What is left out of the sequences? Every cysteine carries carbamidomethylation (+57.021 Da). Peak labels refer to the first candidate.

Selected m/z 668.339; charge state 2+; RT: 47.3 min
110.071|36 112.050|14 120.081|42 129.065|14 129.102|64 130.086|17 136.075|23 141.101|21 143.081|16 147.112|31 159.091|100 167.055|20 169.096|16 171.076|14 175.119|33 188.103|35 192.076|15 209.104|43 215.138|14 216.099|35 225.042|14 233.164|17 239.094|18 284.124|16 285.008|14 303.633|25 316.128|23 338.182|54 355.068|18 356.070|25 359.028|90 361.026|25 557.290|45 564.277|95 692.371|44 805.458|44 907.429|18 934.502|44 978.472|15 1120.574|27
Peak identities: {"159.091": "imm. W", "564.277": "y4+", "338.182": "y2+", "692.371": "y5+", "934.502": "y7+", "805.458": "y6+", "216.099": "b2+", "188.103": "a2+", "175.119": "y1+", "1120.574": "y8+", "316.128": "internal WE", "136.075": "imm. Y"}
Best hit: NTWELKPEYR
How sure: 0.99
Next best: nothing close
Modified residues: none
Elemental formula: C61H90N16O18
Calculated mass: 1334.6619 Da
Bonds covered: 7 of 9
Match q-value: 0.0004
Protein: General transcription factor IIF subunit 2 (GTF2F2, P13984)
Residues whose order the peaks leave open: N1-T2, P7-E8

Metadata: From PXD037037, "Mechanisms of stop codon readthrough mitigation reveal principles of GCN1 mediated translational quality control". The study covers Caenorhabditis elegans and Homo sapiens. The protease here was trypsin. Recorded with HCD fragmentation (instrument: Q Exactive HF).